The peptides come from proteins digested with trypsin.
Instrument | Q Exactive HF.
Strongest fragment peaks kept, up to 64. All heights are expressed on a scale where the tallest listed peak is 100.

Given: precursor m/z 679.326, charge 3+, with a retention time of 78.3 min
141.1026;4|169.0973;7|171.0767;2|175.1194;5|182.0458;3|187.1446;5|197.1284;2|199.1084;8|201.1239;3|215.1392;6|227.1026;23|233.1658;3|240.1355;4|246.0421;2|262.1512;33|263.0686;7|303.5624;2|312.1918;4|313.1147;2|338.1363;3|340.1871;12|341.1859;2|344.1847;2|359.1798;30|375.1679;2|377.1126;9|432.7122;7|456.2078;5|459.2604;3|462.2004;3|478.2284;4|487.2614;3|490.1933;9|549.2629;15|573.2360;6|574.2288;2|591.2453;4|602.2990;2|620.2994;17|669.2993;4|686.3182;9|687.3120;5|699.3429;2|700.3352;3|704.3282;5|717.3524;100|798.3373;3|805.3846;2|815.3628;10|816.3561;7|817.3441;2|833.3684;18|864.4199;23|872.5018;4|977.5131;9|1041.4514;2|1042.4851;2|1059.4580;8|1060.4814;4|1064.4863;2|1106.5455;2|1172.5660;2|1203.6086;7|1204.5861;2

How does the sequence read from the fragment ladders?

Precursor neutral mass is 2034.956 Da (m/z 679.326, charge state 3+).

In the y series, reading runs from the C-terminus and begins at water plus a proton (19.018):
y1 175.1194: +156.1016 = R
y2 262.1512: +87.0318 = S
y4 478.2284: +216.0772 = a mass that would fit D + T, or E + S
y5 549.2629: +71.0345 = A
y6 620.2994: +71.0365 = A
y7 717.3524: +97.0530 = P
y8 864.4199: +147.0675 = F
y9 977.5131: +113.0932 = L/I
y10 1106.5455: +129.0324 = E
y11 1203.6086: +97.0631 = P
Between the last y ion and the whole peptide (MH+): 832.35 = an open gap

b series read N-terminus first; origin at a proton (1.007):
b2 263.0686: +262.0613 = a mass that would fit D + M(+15.99), or M + M
b3 377.1126: +114.0440 = N
b4 490.1933: +113.0807 = L/I
b5 591.2453: +101.0520 = T
b6 704.3282: +113.0829 = L/I
b7 833.3684: +129.0402 = E
b9 1059.4580: +226.0896 = a mass that would fit E + P

So far the sequence reads [262.0613]NLTLEPELFPAA[216.0772]SR, with masses in place of the unread parts. Each L may be isoleucine.

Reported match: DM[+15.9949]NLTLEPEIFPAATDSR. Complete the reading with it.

Gap 262.0613 -> DM[+15.9949] (262.062)
Gap 216.0772 -> TD (216.075)
Its calculated mass is 2034.957 Da, and the precursor gives 2034.956.

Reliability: very strong, 99%
Annotation:
int. PA-CO 141.1026
int. PA 169.0973
y1 175.1194
int. LT-CO 187.1446
int. LT-H2O 197.1284
int. EP-CO 199.1084
int. LT 215.1392
int. EP 227.1026
int. PAA 240.1355
y2 262.1512
b2 263.0686
b3-CH4SO 313.1147
int. LEP 340.1871
y7^2+ 359.1798
int. M[+15.9949]NL 375.1679
b3 377.1126
y8^2+ 432.7122
int. PAATD 456.2078
a4 462.2004
y4 478.2284
b4 490.1933
y5 549.2629
b5-H2O 573.2360
b5 591.2453
y11^2+ 602.2990
y6 620.2994
b6-H2O 686.3182
b6-NH3 687.3120
y7-H2O 699.3429
y7-NH3 700.3352
b6 704.3282
y7 717.3524
b7-H2O 815.3628
b7-NH3 816.3561
b7 833.3684
y8 864.4199
y9 977.5131
b9-H2O 1041.4514
b9 1059.4580
y10 1106.5455
b10 1172.5660
y11 1203.6086